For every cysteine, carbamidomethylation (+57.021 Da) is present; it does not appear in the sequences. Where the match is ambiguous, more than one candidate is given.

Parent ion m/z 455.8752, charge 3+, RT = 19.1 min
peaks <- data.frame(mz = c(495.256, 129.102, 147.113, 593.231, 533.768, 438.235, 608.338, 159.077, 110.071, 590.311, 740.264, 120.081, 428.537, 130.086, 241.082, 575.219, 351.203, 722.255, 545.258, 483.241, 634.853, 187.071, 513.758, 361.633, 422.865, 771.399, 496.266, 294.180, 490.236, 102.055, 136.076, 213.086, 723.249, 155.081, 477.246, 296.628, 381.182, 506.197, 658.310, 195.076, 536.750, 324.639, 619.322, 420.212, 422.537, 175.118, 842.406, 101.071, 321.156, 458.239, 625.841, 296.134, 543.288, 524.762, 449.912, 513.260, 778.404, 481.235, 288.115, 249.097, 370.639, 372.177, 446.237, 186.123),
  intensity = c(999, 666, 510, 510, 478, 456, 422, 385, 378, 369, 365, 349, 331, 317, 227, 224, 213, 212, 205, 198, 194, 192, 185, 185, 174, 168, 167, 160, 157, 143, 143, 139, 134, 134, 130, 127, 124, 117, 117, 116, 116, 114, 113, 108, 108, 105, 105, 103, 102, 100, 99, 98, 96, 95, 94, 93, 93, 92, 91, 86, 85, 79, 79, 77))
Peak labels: 147.113 y1 | 294.180 y2 | 351.203 y3 | 438.235 y4 | 495.256 y5 | 608.338 y6 | 842.406 y8 | 490.236 y9 2+ | 129.102 y1-H2O | 130.086 y1-NH3 | 477.246 y5-H2O | 778.404 y8-CH4SO | 458.239 y9-CH4SO 2+ | 481.235 y9-H2O 2+ | 545.258 y10-H2O 2+ | 241.082 b2-H2O | 506.197 b4-H2O | 593.231 b5-H2O | 740.264 b6-H2O | 370.639 b6-H2O 2+ | 102.055 a1 | 101.071 immonium Q | 110.071 immonium H | 120.081 immonium F | 496.266 y5 isotope
Proposed peptide: EEQHSM[Oxidation]LGSGFK
Reliability: firm, 99%
Molecular formula: C57H88N16O21S; Monoisotopic mass: 1364.6031 Da; Precursor error: +0.5 ppm; Share of listed intensity explained: 54%; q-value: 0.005; Observed mass: 1364.604 Da; Stretches of unproven order: E1-Q3, S5-M6

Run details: Synthetic tryptic peptides representing human proteins were made in pools of about 1,000 peptides and measured by LC-MS/MS. Runs differ by peptide pool and by fragmentation method (HCD, CID, ETD, EThCD), to build a spectral library for deep-learning spectrum prediction. Sample details: run type: standard; material: synthetic tryptic peptide pool. Spectra were acquired by HCD fragmentation; the instrument was Orbitrap Fusion ETD. Sample: chemically synthesised peptides.